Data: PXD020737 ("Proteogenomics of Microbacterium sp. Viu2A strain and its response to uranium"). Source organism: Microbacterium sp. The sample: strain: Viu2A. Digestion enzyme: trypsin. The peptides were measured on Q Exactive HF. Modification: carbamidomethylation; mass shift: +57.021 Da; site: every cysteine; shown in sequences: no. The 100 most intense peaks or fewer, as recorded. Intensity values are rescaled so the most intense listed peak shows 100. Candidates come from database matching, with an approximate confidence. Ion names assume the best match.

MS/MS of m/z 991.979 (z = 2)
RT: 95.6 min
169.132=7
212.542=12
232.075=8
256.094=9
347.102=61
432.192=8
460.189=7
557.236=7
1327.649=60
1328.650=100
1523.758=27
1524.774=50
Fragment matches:
b3	347.102
y12	1327.649
y14	1523.758
a4	432.192
b2	232.075
b5	557.236
b4	460.189
Candidate sequences:
#1 ACDLPVPENDEAIAEALR | strong, 90%
PTMs: only the fixed ones
Elemental formula: C83H135N23O31S
Intensity explained: 50%